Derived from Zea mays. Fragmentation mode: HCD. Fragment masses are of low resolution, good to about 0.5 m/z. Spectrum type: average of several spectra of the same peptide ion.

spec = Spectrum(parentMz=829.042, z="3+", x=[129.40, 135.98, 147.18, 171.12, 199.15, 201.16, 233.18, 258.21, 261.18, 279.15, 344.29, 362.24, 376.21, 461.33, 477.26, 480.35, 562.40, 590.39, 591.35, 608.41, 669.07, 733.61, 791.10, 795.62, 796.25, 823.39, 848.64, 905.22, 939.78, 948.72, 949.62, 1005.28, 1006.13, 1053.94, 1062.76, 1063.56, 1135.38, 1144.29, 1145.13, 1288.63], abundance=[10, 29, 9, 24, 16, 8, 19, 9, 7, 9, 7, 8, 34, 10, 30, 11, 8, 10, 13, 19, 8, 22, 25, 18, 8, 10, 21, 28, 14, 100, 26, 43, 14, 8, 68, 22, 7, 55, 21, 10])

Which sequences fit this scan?
TPYDISLDDETQNRNDQGFEK
Posterior probability: 99%
Lower-ranked matches: none

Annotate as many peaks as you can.
* 147.18 = y1
* 171.12 = a2
* 199.15 = b2
* 258.21 = y2-H2O
* 344.29 = b3-H2O
* 362.24 = b3
* 477.26 = b4
* 480.35 = y4
* 562.40 = a5
* 590.39 = b5
* 591.35 = y5-NH3
* 608.41 = y5
* 669.07 = y11++
* 733.61 = y12++
* 791.10 = y13++
* 795.62 = y20+++
* 823.39 = p-H2O+++
* 848.64 = y14++
* 905.22 = y15++
* 939.78 = b16++ or y16-H2O++
* 948.72 = y16++
* 1005.28 = y17++
* 1062.76 = y18++
* 1144.29 = y19++